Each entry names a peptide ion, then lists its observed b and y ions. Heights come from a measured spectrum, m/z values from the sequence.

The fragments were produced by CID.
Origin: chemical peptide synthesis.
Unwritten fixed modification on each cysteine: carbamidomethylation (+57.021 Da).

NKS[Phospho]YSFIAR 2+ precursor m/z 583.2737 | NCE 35
175.119	60 y1
243.145	210 b2
246.156	80 y2
359.240	90 y3
410.144	90 b3
460.699	60 b7++
462.205	10 y7++
496.218	30 b8++
506.309	120 y4
526.252	1000 y8++
573.207	210 b4
593.341	170 y5
660.239	30 b5
756.404	360 y6
807.307	40 b6
920.391	40 b7
923.402	340 y7
991.428	40 b8

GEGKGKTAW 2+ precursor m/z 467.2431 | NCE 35
187.071	52 b2
205.097	289 y1
215.108	31 b5++
244.093	82 b3
253.142	31 y4++
276.134	103 y2
279.156	93 b6++
365.198	21 b8++
372.188	93 b4
374.211	155 y7++
377.182	608 y3
429.209	93 b5
438.732	1000 y8++
505.277	72 y4
557.304	72 b6
562.298	124 y5
658.352	103 b7
690.393	175 y6
729.389	278 b8
747.415	31 y7

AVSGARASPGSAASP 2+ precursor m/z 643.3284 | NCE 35
203.103	20 y2
471.244	20 b11++
506.762	30 b12++
542.305	120 b6
586.283	1000 y7
613.342	20 b7
700.374	100 b8
941.480	20 b11
1012.517	20 b12
1083.554	120 b13
1170.586	60 b14

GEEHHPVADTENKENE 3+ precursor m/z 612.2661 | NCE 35
187.071	30 b2
227.090	20 b4++
262.103	70 y2
316.114	20 b3
344.146	60 b6++
391.146	20 y3
393.680	720 b7++
429.199	420 b8++
432.191	60 y7++
453.173	80 b4
486.712	630 b9++
489.704	20 y8++
519.241	270 y4
525.223	90 y9++
537.236	400 b10++
574.757	20 y10++
590.232	500 b5
601.757	130 b11++
623.283	160 y11++
633.284	450 y5
658.779	260 b12++
687.284	40 b6
691.813	60 y12++
722.826	200 b13++
760.342	200 y13++
762.326	250 y6
786.353	190 b7
787.348	580 b14++
824.864	250 y14++
844.369	1000 b15++
857.390	140 b8
863.374	330 y7
972.417	130 b9
978.401	260 y8
1049.438	500 y9
1073.465	20 b10
1148.507	10 y10
1202.507	20 b11
1245.559	30 y11

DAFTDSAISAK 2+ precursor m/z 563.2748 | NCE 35
187.071	100 b2
218.150	30 y2
288.671	20 y6++
305.182	350 y3
334.140	270 b3
418.266	100 y4
435.187	210 b4
470.243	850 y9++
489.303	50 y5
550.214	70 b5
576.335	140 y6
637.246	30 b6
691.362	440 y7
708.284	70 b7
792.410	1000 y8
821.368	290 b8
908.400	50 b9
939.478	400 y9
979.437	20 b10

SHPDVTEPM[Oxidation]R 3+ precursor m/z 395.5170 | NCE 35
175.119	30 y1
210.107	290 y3++
225.098	40 b2
274.628	40 y4++
319.151	250 b6++
322.154	20 y2
325.152	110 y5++
374.687	1000 y6++
383.672	910 b7++
419.207	890 y3
437.178	10 b4
480.726	20 y8++
505.716	10 b9++
536.246	170 b5
548.250	180 y4
549.256	50 y9++
637.294	70 b6
649.297	20 y5
766.337	110 b7

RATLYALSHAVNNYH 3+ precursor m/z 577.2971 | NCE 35
217.095	20 y3++
319.140	40 y2
338.692	20 b6++
359.169	10 y6++
395.235	30 b7++
427.699	170 y7++
433.183	20 y3
438.751	40 b8++
442.277	40 b4
471.215	110 y8++
507.280	190 b9++
527.757	50 y9++
542.799	240 b10++
547.226	100 y4
563.275	60 y10++
592.333	120 b11++
605.341	50 b5
644.807	20 y11++
646.294	210 y5
649.354	190 b12++
676.378	150 b6
701.349	20 y12++
706.376	650 b13++
717.331	260 y6
751.873	200 y13++
787.907	1000 b14++
789.462	390 b7
854.390	70 y7
876.494	220 b8
941.422	40 y8
1013.553	30 b9
1084.590	20 b10
1183.658	10 b11

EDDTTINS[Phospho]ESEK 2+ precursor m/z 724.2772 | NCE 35
245.077	20 b2
276.155	10 y2
363.187	60 y3
443.681	20 y7++
461.151	20 b4
492.230	40 y4
494.205	20 y8++
544.729	100 y9++
562.199	60 b5
602.242	40 y10++
659.228	140 y5
675.283	1000 b6
773.271	370 y6
789.326	30 b7
886.355	180 y7
987.403	200 y8
1088.451	30 y9
1203.478	30 y10
1301.442	30 b11

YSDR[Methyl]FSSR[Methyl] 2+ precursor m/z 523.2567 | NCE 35
189.135	90 y1
251.103	30 b2
276.167	30 y2
340.696	1000 y5++
342.161	10 b5++
363.199	80 y3
366.130	20 b3
398.209	50 y6++
441.725	20 y7++
510.267	280 y4
536.246	30 b4
683.315	20 b5
770.347	80 b6
857.379	170 b7

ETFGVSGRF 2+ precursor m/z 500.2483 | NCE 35
166.086	20 y1
231.098	20 b2
322.187	20 y2
378.166	10 b3
379.209	160 y3
385.203	120 y7++
417.709	290 b8++
435.187	30 b4
435.727	20 y8++
466.241	1000 y4
534.256	70 b5
565.309	60 y5
621.288	20 b6
622.331	130 y6
769.399	150 y7
834.410	10 b8

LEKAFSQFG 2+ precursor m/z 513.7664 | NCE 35
223.108	441 y2
243.134	294 b2
295.171	29 b5++
338.687	29 b6++
351.166	103 y3
371.229	177 b3
402.716	147 b7++
438.198	574 y4
442.266	250 b4
457.224	162 y8++
476.250	1000 b8++
585.267	279 y5
589.334	926 b5
656.304	368 y6
676.366	206 b6
784.399	735 y7
804.425	941 b7
913.441	88 y8

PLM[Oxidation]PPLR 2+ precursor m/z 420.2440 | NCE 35
175.119	30 y1
211.144	190 b2
315.176	150 y5++
358.180	570 b3
371.718	60 y6++
385.256	40 y3
482.309	1000 y4
629.344	640 y5
665.369	30 b6
742.428	60 y6

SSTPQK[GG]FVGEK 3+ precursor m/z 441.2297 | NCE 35
147.113	60 y1
175.071	130 b2
216.626	20 y4++
276.155	70 y2
290.160	30 y5++
333.177	470 y3
372.188	100 b6++
373.172	30 b4
411.229	320 y6++
432.245	410 y4
475.259	50 y7++
495.256	110 b8++
501.230	80 b5
523.785	650 y8++
574.309	1000 y9++
579.314	470 y5
588.288	20 b10++
617.825	100 y10++
743.368	50 b6
890.437	20 b7

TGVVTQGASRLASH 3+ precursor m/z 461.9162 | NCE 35
156.077	20 y1
159.076	50 b2
243.109	10 y2
258.145	170 b3
314.146	10 y3
335.685	20 y6++
357.213	70 b4
399.714	60 y8++
427.230	20 y4
479.259	10 b10++
514.268	520 y10++
535.801	10 b11++
563.802	1000 y11++
571.320	10 b12++
586.320	10 b6
613.336	240 y12++
641.847	140 y13++
643.341	30 b7